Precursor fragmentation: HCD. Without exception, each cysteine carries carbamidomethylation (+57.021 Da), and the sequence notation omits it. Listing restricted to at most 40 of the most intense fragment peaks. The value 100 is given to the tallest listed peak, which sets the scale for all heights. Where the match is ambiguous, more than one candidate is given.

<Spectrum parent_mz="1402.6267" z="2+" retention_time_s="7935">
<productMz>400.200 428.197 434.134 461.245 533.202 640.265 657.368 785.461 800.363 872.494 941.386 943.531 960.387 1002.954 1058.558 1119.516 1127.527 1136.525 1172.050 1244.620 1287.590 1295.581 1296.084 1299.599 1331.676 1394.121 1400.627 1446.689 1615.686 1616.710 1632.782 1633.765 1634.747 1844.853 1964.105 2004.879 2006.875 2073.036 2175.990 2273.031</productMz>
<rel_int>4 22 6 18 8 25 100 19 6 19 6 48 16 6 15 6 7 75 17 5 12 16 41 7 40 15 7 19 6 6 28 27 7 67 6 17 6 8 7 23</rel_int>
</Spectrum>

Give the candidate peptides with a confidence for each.
VDSCAPGLCPDWDSWDASKPVTNAR
Confidence: firm

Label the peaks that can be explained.
ion	m/z
internal PGLC	428.20
internal DSCA	434.13
y4	461.25
b5	533.20
y6	657.37
y7	785.46
b8	800.36
y8	872.49
y9	943.53
b9	960.39
y17++	1002.95
y10	1058.56
y20-H2O++	1127.53
y20++	1136.53
y21++	1172.05
y11	1244.62
y23++	1295.58
y23++ isotope	1296.08
y12	1331.68
parent-NH3++	1394.12
y13	1446.69
y14	1632.78
y16	1844.85
y17	2004.88

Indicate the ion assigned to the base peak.
m/z 657.368 represents y6, namely the last 6 residues (PVTNAR), charge 1+.

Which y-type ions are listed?
y4, y6, y7, y8, y9, y10, y11, y12, y13, y14, y16, y17, y20, y21 and y23.

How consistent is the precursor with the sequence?
Theoretical m/z = 1402.6238, thus error = +2.1 ppm.